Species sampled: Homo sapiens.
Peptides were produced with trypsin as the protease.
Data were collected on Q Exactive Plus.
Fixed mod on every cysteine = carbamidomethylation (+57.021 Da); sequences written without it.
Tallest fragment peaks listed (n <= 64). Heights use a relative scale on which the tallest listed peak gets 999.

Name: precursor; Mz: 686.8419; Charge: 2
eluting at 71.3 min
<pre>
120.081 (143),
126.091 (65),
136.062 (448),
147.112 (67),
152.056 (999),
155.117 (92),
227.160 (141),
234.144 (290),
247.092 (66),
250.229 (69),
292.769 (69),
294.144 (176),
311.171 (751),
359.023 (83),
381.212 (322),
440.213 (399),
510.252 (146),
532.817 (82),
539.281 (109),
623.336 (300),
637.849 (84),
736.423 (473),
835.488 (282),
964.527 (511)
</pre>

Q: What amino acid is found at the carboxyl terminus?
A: That is lysine (K).

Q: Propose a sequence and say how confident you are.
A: S[Phospho]LQEVLLEFSK
Confidence in the match: 99%
Other contenders: none close

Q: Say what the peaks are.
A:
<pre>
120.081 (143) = Imm-F,
126.091 (65) = ?,
136.062 (448) = ?,
147.112 (67) = y1+,
152.056 (999) = ?,
155.117 (92) = ?,
227.160 (141) = ?,
234.144 (290) = y2+,
247.092 (66) = ?,
250.229 (69) = ?,
292.769 (69) = ?,
294.144 (176) = ?,
311.171 (751) = b3-H3PO4+,
359.023 (83) = ?,
381.212 (322) = y3+,
440.213 (399) = b4-H3PO4+,
510.252 (146) = y4+,
532.817 (82) = ?,
539.281 (109) = b5-H3PO4+,
623.336 (300) = y5+,
637.849 (84) = parent-H3PO4++,
736.423 (473) = y6+,
835.488 (282) = y7+,
964.527 (511) = y8+
</pre>

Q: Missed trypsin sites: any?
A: No missed sites.